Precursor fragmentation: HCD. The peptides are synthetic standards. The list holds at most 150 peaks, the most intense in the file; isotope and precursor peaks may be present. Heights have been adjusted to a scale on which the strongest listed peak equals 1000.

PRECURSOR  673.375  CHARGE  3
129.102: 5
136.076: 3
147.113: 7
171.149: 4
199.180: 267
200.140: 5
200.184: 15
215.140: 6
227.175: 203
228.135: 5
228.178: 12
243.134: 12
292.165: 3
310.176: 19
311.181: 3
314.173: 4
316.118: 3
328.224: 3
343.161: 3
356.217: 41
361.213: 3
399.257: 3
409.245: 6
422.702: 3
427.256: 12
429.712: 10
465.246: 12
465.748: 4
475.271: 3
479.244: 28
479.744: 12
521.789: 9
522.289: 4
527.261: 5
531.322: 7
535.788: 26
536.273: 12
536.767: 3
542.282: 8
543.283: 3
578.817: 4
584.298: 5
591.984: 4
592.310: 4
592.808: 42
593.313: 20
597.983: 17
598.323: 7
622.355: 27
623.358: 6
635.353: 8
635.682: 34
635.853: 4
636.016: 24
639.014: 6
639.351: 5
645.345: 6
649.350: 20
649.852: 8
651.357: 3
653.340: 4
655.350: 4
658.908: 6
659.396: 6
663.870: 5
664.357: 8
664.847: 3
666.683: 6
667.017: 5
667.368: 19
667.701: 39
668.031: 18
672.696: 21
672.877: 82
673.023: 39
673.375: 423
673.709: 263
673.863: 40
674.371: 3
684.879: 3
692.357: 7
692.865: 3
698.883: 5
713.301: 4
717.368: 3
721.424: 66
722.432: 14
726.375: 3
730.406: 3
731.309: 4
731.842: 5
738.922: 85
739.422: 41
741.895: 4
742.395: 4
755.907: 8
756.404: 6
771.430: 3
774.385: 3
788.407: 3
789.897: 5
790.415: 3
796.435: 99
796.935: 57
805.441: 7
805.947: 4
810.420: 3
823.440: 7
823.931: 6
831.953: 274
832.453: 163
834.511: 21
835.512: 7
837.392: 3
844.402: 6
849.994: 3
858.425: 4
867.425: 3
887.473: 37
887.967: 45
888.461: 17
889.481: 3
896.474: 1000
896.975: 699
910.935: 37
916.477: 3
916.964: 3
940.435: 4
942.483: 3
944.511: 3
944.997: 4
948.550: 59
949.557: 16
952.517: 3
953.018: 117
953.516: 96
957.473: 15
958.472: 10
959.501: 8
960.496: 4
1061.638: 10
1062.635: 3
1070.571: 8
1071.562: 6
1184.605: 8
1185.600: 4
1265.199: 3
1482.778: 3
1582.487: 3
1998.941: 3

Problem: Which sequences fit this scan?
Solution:
1. LLEADC[+57.0215]RVLNIVNVVYK 0.99

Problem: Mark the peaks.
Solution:
129.102 → y1-H2O
136.076 → imm. Y
147.113 → y1
199.180 → a2
200.140 → int. LN-CO
200.184 → a2 isotope
215.140 → int. LE-CO
227.175 → b2
228.135 → int. LN
228.178 → b2 isotope
243.134 → int. LE
292.165 → y2-H2O
310.176 → y2
311.181 → y2 isotope
314.173 → int. LEA
328.224 → a3
356.217 → b3
361.213 → y6++
399.257 → a4
409.245 → y3
427.256 → b4
429.712 → b7++
479.244 → b8++
479.744 → b8++ isotope
531.322 → y9++
535.788 → b9++
542.282 → b5
543.283 → b5 isotope
584.298 → b10-NH3++
592.808 → b10++
593.313 → b10++ isotope
597.983 → y15+++
598.323 → y15+++ isotope
622.355 → y5
623.358 → y5 isotope
635.682 → y16+++
636.016 → y16+++ isotope
649.350 → b11++
649.852 → b11++ isotope
658.908 → y11++
667.368 → parent-H2O+++
667.701 → parent-NH3+++
668.031 → parent-NH3+++ isotope
673.375 → parent+++
673.709 → parent+++ isotope
698.883 → b12++
721.424 → y6
722.432 → y6 isotope
730.406 → y12-NH3++
738.922 → y12++
739.422 → y12++ isotope
755.907 → b13++
756.404 → b13++ isotope
796.435 → y13++
796.935 → y13++ isotope
805.441 → b14++
805.947 → b14++ isotope
823.440 → y14-NH3++
831.953 → y14++
832.453 → y14++ isotope
834.511 → y7
835.512 → y7 isotope
887.473 → y15-H2O++
887.967 → y15-NH3++
888.461 → y15-NH3++ isotope
896.474 → y15++
896.975 → y15++ isotope
944.511 → y16-NH3++
948.550 → y8
949.557 → y8 isotope
953.018 → y16++
953.516 → y16++ isotope
957.473 → b8
958.472 → b8 isotope
1061.638 → y9
1062.635 → y9 isotope
1070.571 → b9
1184.605 → b10
1185.600 → b10 isotope